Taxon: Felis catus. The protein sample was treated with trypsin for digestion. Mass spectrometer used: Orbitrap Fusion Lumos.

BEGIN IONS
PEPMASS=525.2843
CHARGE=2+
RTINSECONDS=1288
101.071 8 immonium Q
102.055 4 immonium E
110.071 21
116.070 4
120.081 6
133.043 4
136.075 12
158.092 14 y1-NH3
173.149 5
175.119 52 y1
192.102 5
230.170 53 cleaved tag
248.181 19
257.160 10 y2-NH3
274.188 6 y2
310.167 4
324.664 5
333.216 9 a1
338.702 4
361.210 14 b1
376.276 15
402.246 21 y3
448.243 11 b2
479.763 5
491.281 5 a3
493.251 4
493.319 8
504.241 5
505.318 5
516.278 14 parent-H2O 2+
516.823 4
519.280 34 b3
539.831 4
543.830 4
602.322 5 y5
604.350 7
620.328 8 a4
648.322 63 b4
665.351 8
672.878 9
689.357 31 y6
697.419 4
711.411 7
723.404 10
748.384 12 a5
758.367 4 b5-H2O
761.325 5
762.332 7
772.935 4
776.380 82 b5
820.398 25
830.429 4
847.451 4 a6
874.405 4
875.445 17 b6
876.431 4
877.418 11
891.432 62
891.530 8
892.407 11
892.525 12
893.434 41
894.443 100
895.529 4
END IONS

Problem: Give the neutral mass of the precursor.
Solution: The expression (m/z − 1.00728) × 2 evaluates to 1048.554 Da.

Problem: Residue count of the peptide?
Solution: 7 residues in total.

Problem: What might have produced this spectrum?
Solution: [TMT6plex]-MSAEQVR - 0.99

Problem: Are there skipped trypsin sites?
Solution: None present.

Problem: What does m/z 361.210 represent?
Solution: That's b1 at m/z 361.210, in other words the first residue (M), charge 1+.

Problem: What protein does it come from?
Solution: Secreted phosphoprotein 24 (SPP2, A0ABI8A913), residues 156 to 162.